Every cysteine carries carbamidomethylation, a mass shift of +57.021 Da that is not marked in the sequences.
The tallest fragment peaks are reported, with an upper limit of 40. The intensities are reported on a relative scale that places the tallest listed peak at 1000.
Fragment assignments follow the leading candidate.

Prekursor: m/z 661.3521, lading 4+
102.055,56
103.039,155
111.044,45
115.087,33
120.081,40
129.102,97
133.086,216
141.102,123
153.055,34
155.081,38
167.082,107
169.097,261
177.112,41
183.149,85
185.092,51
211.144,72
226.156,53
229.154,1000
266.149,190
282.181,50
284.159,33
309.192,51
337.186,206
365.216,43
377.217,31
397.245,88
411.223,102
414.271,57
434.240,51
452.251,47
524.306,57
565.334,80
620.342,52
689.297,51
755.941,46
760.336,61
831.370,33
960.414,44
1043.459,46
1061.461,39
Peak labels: {"229.154": "y2", "397.245": "y4", "565.334": "y6", "226.156": "b2", "689.297": "b6", "760.336": "b7", "831.370": "b8", "960.414": "b9", "1061.461": "b10", "211.144": "y2-H2O", "282.181": "y3-H2O", "1043.459": "b10-H2O", "266.149": "internal PAP", "284.159": "internal PSV", "337.186": "internal PAPA", "365.216": "internal VPAP", "411.223": "internal PALE", "434.240": "internal PAPAP", "452.251": "internal PSVPA", "524.306": "internal PALEL", "102.055": "imm. E"}
What it could be: {"KPS[+79.9663]PAQAAETPALELPLPSVPAPAPL": "90%"}
PTMs: phosphorylation on S3 | Calculated monoisotopic mass: 2641.3768 Da | Precursor error: +0.9 ppm | Intensity explained: 61% | From protein: Negative elongation factor B (NELFB, Q8WX92) | Precursor neutral mass: 2641.379 Da

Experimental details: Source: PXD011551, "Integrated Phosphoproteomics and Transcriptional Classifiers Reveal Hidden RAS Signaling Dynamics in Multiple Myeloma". The biological source of the sample is Homo sapiens. The digestion used trypsin. Instrument: Q Exactive Plus, HCD.